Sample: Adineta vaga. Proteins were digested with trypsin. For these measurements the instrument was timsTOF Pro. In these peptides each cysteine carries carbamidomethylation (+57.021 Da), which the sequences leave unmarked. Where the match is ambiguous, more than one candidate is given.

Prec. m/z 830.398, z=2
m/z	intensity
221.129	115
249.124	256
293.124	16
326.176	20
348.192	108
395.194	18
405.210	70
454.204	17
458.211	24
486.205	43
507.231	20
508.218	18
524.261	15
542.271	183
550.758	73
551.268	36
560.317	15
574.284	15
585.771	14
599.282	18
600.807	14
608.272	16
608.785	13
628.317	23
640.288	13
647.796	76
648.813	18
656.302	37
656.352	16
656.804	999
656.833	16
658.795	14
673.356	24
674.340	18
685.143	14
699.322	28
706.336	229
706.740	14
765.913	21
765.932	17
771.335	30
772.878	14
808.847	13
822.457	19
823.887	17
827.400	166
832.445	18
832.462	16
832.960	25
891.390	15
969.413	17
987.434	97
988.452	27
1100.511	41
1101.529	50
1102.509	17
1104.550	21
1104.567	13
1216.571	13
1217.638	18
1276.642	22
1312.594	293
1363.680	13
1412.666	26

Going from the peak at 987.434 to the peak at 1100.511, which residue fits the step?
It works out to 113.077, which fits leucine or isoleucine (L/I) (residue mass 113.084).

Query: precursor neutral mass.
(m/z − 1.00728) × 2 = 1658.781 Da.

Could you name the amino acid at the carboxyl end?
R, arginine.

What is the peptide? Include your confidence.
TFVPDLCGLDHTER (99%)

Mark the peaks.
221.129 a2 | 249.124 b2 | 348.192 b3 | 405.210 y3 | 486.205 PDLC internal | 524.261 y4-H2O | 542.271 y4 | 550.758 y9(2+) | 608.272 y10(2+) | 647.796 y11-H2O(2+) | 656.804 y11(2+) | 673.356 b6 | 706.336 y12(2+) | 827.400 y7 | 969.413 y8-H2O | 987.434 y8 | 1100.511 y9 | 1312.594 y11

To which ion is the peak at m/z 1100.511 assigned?
m/z 1100.511 represents y9, namely the last 9 residues (LCGLDHTER), charge 1+.

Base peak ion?
At m/z 656.804 the ion is y11(2+), which denotes the last 11 residues (PDLCGLDHTER), charge 2+.

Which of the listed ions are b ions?
b2, b3 and b6.

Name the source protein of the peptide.
Protein kinase C (EDS130_LOCUS1063, A0A813N0T1, Adineta ricciae), residues 273 to 286 (not unique: other genes encoding it, 9).